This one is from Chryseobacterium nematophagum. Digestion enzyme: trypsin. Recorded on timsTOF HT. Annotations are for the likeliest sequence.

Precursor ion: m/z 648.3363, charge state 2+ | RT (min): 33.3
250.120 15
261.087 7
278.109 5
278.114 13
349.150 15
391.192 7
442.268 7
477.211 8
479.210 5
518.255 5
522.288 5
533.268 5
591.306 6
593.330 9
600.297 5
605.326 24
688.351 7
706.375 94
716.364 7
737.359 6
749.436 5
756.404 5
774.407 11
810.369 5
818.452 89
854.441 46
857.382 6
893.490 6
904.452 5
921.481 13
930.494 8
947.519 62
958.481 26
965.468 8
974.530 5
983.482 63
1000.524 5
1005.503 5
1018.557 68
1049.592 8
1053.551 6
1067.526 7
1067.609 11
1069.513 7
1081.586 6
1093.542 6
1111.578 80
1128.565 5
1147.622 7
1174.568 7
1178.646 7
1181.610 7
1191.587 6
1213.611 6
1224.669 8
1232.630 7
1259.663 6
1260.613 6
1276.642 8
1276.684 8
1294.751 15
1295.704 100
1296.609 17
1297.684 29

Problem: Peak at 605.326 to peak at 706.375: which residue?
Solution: With a residue mass of 101.048, threonine (T) matches the gap of 101.049.

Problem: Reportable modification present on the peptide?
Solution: No, none.

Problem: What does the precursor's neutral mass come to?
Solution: The neutral mass is 1294.658 Da, from (m/z − 1.00728) × 2.

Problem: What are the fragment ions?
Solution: 391.192 y3 +TDR, 605.326 y5 +TL, 706.375 y6 +T, 947.519 y8 +QI, 1018.557 y9 +A, 1181.610 y10 +Y, 591.306 y10++, 278.114 b2 +NY, 349.150 b3 +A, 477.211 b4 +Q, 930.494 y8-NH3, 261.087 b2-NH3, 250.120 a2

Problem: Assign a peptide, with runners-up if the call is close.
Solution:
- NYAQITTLTDR: firm
Likely also present: ALKEFNAFVEK/2 at m/z 648.36, with 442.268 b4, 593.330 y5, 854.441 y7, 921.481 b8, 983.482 y8, 1111.578 y9, 1224.669 y10